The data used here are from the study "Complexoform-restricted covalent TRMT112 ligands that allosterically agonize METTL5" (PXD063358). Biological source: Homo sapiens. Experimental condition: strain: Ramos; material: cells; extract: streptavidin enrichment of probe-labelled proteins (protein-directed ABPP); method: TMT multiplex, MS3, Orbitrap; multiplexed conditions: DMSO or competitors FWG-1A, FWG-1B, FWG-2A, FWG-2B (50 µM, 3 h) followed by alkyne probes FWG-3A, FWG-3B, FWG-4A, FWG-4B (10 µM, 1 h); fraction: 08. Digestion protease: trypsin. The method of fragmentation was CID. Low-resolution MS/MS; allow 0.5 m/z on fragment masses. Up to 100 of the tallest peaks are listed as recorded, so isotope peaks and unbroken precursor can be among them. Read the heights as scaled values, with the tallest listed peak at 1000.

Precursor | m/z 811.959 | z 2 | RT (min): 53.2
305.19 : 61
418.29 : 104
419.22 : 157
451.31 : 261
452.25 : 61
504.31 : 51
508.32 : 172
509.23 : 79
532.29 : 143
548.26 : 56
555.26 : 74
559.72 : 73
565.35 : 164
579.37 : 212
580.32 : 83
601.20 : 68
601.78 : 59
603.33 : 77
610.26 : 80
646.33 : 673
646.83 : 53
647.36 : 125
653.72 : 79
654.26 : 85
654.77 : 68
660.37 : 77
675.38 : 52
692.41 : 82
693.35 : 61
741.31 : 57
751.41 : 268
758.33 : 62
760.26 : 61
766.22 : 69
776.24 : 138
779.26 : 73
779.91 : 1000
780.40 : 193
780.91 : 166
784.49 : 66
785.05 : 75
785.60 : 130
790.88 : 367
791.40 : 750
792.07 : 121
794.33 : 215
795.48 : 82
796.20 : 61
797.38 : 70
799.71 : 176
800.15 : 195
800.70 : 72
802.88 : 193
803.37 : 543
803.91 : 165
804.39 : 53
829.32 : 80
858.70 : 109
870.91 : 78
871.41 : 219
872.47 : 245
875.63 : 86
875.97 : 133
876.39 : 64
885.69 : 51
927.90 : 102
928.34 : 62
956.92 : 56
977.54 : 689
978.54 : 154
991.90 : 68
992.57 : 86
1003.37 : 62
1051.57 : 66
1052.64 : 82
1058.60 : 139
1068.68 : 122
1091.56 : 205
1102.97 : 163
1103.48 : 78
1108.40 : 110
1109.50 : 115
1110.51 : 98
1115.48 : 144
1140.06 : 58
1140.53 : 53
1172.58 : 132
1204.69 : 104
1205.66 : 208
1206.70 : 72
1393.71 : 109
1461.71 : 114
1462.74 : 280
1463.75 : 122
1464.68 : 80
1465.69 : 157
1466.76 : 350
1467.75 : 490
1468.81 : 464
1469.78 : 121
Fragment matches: 451.31 = y1 +K[+304.2071]; 565.35 = y2 +N; 751.41 = y3 +W; 977.54 = y5 +PE; 1091.56 = y6 +N; 1204.69 = y7 +L; 419.22 = b1 +[+304.2071]-N; 532.29 = b2 +L; 646.33 = b3 +N; 872.47 = b5 +PE; 1058.60 = b6 +W; 1172.58 = b7 +N; 548.26 = y2-NH3; 504.31 = a2; 803.37 = precursor-H2O++; 452.25 = y1 iso1; 978.54 = y5 iso1
Possible sequences:
1. [+304.2071]-NLNPEWNK[+304.2071], probability 99%
Mods: a TMTpro tag on the N-terminus and a TMTpro tag on K8
Molecular formula: C61[13C]14H117N15[15N]4O20
Matched intensity: 26%
Bond coverage: 6 of 7
Measured neutral mass: 1621.903 Da
Order not fixed by the main ion series: P4-E5